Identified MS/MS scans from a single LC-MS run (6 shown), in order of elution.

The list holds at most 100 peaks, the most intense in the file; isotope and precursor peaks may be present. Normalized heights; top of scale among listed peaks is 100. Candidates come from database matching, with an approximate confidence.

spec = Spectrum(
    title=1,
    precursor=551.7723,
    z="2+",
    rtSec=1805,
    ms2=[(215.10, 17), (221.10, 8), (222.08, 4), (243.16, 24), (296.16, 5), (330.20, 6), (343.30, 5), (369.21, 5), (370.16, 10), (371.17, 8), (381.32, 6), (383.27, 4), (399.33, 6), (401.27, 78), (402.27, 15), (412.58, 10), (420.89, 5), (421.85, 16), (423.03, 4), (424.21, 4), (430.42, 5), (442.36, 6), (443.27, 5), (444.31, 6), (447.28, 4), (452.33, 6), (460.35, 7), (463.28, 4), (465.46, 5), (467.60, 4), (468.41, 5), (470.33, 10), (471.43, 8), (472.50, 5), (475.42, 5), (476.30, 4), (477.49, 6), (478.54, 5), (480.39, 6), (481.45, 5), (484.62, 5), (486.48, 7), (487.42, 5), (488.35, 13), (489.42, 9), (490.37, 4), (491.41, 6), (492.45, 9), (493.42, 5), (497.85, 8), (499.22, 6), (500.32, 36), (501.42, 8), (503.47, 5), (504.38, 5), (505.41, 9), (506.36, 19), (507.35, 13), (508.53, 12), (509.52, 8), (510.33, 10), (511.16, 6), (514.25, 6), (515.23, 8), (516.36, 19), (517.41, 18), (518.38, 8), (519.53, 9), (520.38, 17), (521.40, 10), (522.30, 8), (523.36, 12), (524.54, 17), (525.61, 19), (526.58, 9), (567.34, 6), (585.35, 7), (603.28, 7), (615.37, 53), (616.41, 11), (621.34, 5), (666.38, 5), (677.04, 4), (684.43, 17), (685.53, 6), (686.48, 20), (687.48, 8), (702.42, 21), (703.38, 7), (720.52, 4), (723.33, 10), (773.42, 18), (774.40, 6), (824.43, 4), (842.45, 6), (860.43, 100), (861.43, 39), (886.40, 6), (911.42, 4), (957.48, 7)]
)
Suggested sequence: LESSADVPER
Match confidence: 0.99
Other candidates: none
Matched intensity: 49%; Cleavages seen: 6 of 9; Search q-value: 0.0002
Ions assigned: a2 at 215.10, b2 at 243.16, b3 at 330.20, y3-H2O at 383.27, b4-H2O at 399.33, y3 at 401.27, y3+i at 402.27, b5-H2O at 470.33, b5 at 488.35, y4 at 500.32, y4+i at 501.42, b6-H2O at 585.35, b6 at 603.28, y5 at 615.37, y5+i at 616.41, b7-H2O at 684.43, b7-H2O+i at 685.53, y6 at 686.48, y6+i at 687.48, b7 at 702.42, b7+i at 703.38, y7 at 773.42, y7+i at 774.40, y8-H2O at 842.45, y8 at 860.43, y8+i at 861.43

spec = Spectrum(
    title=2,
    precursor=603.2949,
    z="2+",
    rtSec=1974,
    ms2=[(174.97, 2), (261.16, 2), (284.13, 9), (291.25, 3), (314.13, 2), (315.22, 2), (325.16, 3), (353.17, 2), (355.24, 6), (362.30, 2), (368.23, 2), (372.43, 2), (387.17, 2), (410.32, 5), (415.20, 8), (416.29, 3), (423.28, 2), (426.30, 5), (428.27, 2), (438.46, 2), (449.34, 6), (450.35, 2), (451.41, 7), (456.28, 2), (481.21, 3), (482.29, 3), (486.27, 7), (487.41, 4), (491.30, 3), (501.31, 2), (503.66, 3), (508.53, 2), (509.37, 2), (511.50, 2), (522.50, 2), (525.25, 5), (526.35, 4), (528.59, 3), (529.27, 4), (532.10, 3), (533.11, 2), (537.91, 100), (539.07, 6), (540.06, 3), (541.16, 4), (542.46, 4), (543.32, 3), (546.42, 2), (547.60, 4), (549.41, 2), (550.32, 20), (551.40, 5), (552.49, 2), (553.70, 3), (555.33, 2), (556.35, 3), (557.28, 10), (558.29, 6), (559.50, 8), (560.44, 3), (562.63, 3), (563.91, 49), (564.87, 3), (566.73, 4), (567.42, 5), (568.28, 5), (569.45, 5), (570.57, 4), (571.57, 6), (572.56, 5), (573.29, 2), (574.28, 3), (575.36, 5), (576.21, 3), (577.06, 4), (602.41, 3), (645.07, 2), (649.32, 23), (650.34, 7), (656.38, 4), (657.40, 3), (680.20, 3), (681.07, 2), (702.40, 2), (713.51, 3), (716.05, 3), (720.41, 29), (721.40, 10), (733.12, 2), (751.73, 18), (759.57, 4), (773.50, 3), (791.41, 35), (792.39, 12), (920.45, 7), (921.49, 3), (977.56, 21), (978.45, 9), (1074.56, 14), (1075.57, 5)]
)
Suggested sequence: MPGEAAVTSAGSK
Match confidence: 0.99
Other candidates: none
Matched intensity: 53%; Cleavages seen: 10 of 12; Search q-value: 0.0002
Ions assigned: y3 at 291.25, y4 at 362.30, a4 at 387.17, b4 at 415.20, b4+i at 416.29, y5 at 449.34, y5+i at 450.35, b5 at 486.27, y12^2 at 537.91, y6 at 550.32, y6+i at 551.40, b6 at 557.28, y7 at 649.32, y7+i at 650.34, b7 at 656.38, y8-H2O at 702.40, y8 at 720.41, y8+i at 721.40, y9 at 791.41, y9+i at 792.39, y10 at 920.45, y10+i at 921.49, y11 at 977.56, y11+i at 978.45, y12 at 1074.56, y12+i at 1075.57

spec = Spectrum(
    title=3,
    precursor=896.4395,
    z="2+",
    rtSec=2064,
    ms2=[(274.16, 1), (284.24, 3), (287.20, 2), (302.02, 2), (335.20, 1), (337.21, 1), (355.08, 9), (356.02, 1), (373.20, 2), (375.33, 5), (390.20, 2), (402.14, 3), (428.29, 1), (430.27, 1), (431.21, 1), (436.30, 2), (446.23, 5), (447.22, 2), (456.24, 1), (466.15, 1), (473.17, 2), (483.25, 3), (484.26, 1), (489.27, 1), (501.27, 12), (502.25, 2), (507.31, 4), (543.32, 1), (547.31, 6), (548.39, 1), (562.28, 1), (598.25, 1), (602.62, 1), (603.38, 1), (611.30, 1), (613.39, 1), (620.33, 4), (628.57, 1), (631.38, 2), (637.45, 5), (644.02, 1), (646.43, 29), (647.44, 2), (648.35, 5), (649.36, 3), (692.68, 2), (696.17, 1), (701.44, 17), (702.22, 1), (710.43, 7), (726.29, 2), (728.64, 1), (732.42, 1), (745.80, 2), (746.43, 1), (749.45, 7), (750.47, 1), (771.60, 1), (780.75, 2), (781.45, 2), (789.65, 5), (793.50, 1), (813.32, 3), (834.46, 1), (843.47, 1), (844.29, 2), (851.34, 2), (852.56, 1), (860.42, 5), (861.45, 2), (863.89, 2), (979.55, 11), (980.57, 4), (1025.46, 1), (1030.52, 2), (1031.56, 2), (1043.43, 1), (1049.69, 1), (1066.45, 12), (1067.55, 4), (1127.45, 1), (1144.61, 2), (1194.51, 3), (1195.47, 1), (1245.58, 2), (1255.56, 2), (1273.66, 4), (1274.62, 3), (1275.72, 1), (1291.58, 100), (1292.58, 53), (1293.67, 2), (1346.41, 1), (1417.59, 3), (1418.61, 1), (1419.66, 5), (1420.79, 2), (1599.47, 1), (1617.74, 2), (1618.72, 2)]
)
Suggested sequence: DVSAQPQSTETTTATVR
Match confidence: 0.99
Other candidates: none
Matched intensity: 77%; Cleavages seen: 12 of 16; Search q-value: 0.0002
Ions assigned: b3-H2O at 284.24, b3 at 302.02, b4-H2O at 355.08, b4-H2O+i at 356.02, b4 at 373.20, y3 at 375.33, y4 at 446.23, y4+i at 447.22, b5-H2O at 483.25, b5 at 501.27, b5+i at 502.25, y5 at 547.31, y5+i at 548.39, y12^2 at 646.43, y6 at 648.35, y13-H2O^2 at 701.44, y13^2 at 710.43, y14^2 at 745.80, y7 at 749.45, y7+i at 750.47, y15^2 at 789.65, b8 at 813.32, y8-H2O at 860.42, y9 at 979.55, y9+i at 980.57, y10 at 1066.45, y10+i at 1067.55, b11 at 1144.61, y11 at 1194.51, y11+i at 1195.47, y12-H2O at 1273.66, y12 at 1291.58, y12+i at 1292.58, b14 at 1417.59, b14+i at 1418.61, y13 at 1419.66, y13+i at 1420.79

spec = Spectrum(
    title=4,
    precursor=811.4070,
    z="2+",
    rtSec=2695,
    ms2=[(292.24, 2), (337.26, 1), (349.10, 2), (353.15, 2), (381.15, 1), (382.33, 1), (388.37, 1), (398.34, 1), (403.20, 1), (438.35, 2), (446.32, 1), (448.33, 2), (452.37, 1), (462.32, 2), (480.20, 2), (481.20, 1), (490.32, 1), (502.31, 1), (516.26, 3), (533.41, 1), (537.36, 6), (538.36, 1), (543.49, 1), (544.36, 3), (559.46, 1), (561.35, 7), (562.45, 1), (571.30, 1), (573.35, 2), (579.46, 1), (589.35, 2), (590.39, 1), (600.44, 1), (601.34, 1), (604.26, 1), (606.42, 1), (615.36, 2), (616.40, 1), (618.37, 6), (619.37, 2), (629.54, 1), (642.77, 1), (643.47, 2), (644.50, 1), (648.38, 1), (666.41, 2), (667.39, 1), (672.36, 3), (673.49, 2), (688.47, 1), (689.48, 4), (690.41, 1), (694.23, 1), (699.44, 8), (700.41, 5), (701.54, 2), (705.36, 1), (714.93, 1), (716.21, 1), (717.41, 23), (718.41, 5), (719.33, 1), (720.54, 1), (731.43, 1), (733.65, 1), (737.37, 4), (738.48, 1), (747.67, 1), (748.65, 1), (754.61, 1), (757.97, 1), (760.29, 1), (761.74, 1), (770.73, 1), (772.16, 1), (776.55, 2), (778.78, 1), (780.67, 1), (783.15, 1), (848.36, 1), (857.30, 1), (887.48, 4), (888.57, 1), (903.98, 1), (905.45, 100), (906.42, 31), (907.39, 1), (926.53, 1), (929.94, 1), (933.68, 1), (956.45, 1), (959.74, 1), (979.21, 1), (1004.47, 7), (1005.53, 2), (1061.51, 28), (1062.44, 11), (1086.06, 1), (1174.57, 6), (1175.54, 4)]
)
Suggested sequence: VGYQLGVPAASDESTK
Match confidence: 0.90
Other candidates: none
Matched intensity: 73%; Cleavages seen: 5 of 15; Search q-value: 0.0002
Ions assigned: b4 at 448.33, b5-NH3 at 544.36, b5 at 561.35, b5+i at 562.45, b6 at 618.37, b6+i at 619.37, a7 at 689.48, b7-H2O at 699.44, b7 at 717.41, b7+i at 718.41, y7 at 737.37, y7+i at 738.48, y9-H2O at 887.48, y9-H2O+i at 888.57, y9 at 905.45, y9+i at 906.42, y10 at 1004.47, y10+i at 1005.53, y11 at 1061.51, y11+i at 1062.44, y12 at 1174.57, y12+i at 1175.54

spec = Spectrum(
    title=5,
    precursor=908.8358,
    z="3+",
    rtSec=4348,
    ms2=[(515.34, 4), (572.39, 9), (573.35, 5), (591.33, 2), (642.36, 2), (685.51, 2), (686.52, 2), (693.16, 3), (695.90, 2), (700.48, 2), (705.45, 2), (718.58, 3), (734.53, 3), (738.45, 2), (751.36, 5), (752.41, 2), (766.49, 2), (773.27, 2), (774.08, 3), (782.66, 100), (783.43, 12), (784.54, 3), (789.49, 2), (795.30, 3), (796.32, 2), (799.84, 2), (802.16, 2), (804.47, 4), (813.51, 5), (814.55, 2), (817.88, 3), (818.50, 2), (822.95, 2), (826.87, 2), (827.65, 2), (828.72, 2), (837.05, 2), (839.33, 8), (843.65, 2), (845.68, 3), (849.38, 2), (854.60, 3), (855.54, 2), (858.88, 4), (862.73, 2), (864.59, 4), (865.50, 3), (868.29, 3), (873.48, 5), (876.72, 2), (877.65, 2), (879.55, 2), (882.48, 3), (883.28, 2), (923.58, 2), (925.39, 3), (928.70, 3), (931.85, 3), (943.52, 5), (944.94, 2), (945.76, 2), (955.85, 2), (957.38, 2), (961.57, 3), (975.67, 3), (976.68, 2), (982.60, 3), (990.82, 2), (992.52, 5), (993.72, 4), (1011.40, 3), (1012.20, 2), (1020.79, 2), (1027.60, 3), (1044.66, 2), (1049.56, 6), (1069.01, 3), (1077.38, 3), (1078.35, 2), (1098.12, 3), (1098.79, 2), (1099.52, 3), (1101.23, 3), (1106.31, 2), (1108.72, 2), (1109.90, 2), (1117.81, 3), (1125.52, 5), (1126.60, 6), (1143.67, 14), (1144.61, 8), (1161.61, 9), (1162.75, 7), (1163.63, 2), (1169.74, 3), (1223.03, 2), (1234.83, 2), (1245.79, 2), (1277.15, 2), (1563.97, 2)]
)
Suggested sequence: IVFGSTVASVSLPPQDVVDGALGGAVLR
Match confidence: 0.90
Other candidates: none
Matched intensity: 45%; Cleavages seen: 9 of 27; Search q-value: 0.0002
Ions assigned: y5 at 515.34, y6 at 572.39, y16^2 at 782.66, y9 at 813.51, y9+i at 814.55, y17^2 at 839.33, y18^2 at 882.48, b10-H2O at 943.52, b10 at 961.57, y20^2 at 975.67, y11 at 1027.60, y12 at 1126.60, b12-H2O at 1143.67, b12-H2O+i at 1144.61, b12 at 1161.61, b12+i at 1162.75

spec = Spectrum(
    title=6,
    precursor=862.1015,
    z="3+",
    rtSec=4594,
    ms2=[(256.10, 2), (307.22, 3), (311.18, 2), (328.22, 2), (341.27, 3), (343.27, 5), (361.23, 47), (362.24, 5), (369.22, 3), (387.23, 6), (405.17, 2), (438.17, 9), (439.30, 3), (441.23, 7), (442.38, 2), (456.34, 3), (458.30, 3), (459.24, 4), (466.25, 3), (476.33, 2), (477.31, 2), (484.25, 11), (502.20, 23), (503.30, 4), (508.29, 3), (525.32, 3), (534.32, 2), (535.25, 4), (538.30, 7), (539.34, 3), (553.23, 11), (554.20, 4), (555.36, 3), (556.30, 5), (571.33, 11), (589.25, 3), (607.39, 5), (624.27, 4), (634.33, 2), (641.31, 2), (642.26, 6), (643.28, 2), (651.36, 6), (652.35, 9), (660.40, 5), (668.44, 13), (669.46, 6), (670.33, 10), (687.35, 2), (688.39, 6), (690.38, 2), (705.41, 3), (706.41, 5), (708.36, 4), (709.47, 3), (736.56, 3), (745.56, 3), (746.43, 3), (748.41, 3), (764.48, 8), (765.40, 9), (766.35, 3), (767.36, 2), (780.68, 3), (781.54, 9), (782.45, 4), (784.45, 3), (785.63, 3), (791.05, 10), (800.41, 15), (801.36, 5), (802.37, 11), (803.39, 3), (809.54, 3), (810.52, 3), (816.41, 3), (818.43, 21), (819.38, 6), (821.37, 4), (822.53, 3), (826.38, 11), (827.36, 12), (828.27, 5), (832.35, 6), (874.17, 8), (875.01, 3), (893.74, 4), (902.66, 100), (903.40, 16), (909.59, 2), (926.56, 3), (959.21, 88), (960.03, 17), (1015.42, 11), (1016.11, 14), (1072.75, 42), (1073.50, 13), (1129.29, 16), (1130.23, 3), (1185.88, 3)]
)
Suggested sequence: DVLLNLIGADATDAFEAVQHSDAAK
Match confidence: 0.90
Other candidates: none
Matched intensity: 40%; Cleavages seen: 10 of 24; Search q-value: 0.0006
Ions assigned: b3 at 328.22, b4 at 441.23, b4+i at 442.38, b6 at 668.44, b6+i at 669.46, b15^2 at 765.40, b7 at 781.54, b7+i at 782.45, y23^3 at 791.05, y17^2 at 874.17, y18^2 at 902.66, b9 at 909.59, y9 at 926.56, y19^2 at 959.21, y20^2 at 1015.42, y21^2 at 1072.75, y22^2 at 1129.29

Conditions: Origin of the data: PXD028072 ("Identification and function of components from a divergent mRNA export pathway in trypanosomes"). Biological source: Trypanosoma cruzi Dm28c. The study looks for protein interactors of the mRNA export factors TcSub2 and TceIF4AIII in Trypanosoma cruzi, to find new parts of the trypanosome mRNA maturation and export machinery. Each bait purification is paired with a wild-type control purification. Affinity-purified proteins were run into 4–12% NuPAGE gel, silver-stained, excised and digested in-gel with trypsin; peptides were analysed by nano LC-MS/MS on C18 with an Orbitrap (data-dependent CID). Recorded for this sample: strain: Dm28c; genotype: wild type. Proteins were digested with trypsin. Data acquired on LTQ Orbitrap XL ETD. Fragment m/z values are accurate only to about 0.5.